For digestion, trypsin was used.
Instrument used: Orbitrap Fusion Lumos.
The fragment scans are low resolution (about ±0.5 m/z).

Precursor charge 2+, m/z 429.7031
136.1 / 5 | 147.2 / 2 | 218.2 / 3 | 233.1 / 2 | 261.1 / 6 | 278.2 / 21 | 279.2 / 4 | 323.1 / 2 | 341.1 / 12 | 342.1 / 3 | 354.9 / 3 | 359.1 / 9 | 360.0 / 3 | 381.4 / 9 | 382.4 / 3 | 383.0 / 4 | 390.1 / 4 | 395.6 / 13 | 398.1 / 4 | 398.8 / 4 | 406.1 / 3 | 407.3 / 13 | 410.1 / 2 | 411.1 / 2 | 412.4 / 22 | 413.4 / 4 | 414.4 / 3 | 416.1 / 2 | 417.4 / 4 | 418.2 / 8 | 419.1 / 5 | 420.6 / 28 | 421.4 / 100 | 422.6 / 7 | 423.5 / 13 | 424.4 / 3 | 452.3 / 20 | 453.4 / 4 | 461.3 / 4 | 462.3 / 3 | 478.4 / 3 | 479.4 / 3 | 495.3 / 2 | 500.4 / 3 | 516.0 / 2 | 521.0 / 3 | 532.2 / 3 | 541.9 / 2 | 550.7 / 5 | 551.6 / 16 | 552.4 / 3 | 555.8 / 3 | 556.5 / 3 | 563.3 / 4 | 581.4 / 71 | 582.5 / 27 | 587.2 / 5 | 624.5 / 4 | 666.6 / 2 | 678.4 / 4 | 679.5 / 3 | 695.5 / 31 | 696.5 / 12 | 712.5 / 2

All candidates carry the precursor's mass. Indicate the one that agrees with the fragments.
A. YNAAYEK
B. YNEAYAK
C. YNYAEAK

B, YNEAYAK. Matched b and y ions: 6 for A, 10 for B and 7 for C.

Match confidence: high, 99%
Peak identities: 147.2 (y1), 218.2 (y2), 261.1 (b2-NH3), 278.2 (b2), 381.4 (y3), 382.4 (y3 isotope), 390.1 (b3-NH3), 407.3 (b3), 420.6 (prec-H2O^2+), 452.3 (y4), 453.4 (y4 isotope), 461.3 (b4-NH3), 581.4 (y5), 582.5 (y5 isotope), 678.4 (y6-NH3), 695.5 (y6), 696.5 (y6 isotope), 712.5 (b6)